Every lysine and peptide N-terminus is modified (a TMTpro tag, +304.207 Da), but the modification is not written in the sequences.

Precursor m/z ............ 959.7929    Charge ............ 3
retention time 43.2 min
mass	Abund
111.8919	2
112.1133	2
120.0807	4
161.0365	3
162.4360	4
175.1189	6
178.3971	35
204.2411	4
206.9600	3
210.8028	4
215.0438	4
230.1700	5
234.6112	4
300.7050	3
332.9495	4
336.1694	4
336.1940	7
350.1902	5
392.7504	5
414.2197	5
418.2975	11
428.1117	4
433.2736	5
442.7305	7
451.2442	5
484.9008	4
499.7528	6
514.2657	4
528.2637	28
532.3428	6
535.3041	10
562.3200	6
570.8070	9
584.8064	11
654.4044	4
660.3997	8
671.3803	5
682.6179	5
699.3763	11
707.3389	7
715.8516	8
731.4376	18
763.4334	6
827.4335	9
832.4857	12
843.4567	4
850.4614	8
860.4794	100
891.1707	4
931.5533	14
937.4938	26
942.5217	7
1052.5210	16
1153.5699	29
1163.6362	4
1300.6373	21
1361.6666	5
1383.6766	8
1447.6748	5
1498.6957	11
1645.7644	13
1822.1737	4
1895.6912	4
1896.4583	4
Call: QEHQGNGLFDM(+15.99)FTDSSSISTLSR (prob. 0.99)
Molecular formula: C115[13C]7H190N32[15N]2O44S
Calculated monoisotopic mass: 2876.3571 Da
Explained intensity: 44%
Cleavages seen: 16 of 22
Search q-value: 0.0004
Precursor neutral mass: 2876.357 Da
Order taken from the database: F9-D10, S17-S22
Interpreted peaks:
immonium F	120.0807
y1	175.1189
b3^2	350.1902
b4^2	414.2197
b1	433.2736
b5^2	442.7305
b6^2	499.7528
b7^2	528.2637
b2	562.3200
b8^2	584.8064
a3	671.3803
b3	699.3763
b10-NH3^2	707.3389
b10^2	715.8516
y7	763.4334
b4	827.4335
y8	850.4614
y9	937.4938
y10	1052.5210
y11	1153.5699
y12	1300.6373
y13-CH4SO	1383.6766
y13	1447.6748
y14-CH4SO	1498.6957
y15-CH4SO	1645.7644

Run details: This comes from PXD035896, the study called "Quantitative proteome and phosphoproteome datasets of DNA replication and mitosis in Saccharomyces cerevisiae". Material from Saccharomyces cerevisiae was analysed. Experimental condition: strain: W303; material: cells; genotype: wild type; medium: YEPD (yeast extract, peptone, glucose); method: TMT isobaric labelling. Digestion protease: trypsin. MS2 fragmentation method: HCD.